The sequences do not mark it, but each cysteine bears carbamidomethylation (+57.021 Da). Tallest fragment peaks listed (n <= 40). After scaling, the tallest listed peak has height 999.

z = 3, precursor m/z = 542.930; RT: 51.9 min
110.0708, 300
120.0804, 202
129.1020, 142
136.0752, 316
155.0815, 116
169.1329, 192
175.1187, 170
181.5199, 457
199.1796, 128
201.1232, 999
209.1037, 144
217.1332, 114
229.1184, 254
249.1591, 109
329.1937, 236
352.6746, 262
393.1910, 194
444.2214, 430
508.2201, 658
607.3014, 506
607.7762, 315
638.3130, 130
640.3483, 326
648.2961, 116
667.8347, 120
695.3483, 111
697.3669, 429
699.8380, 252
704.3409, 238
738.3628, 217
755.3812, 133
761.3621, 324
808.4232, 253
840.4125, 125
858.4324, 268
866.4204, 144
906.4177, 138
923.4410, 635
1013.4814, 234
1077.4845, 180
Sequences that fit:
1) DLLAHGMQGPVDAM[Oxidation]R (confidence 0.99)
Modified residues: oxidation on M14
Chemical formula: C67H111N21O22S2
Intensity explained: 66%
Organism: Toxoplasma gondii
Peak annotations: H immonium 110.0708, int GP 155.0815, y1 175.1187, a2 201.1232, int AH 209.1037, b2 229.1184, y3-CH4SO 329.1937, y6^2 352.6746, y3 393.1910, y4-CH4SO 444.2214, y4 508.2201, y11^2 607.7762, y13-CH4SO^2 667.8347, y7-CH4SO 697.3669, y13^2 699.8380, y6 704.3409, b7 738.3628, y7 761.3621, b8 866.4204, b9-NH3 906.4177, b9 923.4410, y10-CH4SO 1013.4814, y10 1077.4845

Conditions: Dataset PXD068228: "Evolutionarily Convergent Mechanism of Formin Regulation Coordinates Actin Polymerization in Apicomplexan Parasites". Sample from Toxoplasma gondii ME49. Recorded for this sample: strain: ME49; extract: in-gel tryptic digest. enzyme=trypsin. Mass spectrometer: Orbitrap Eclipse.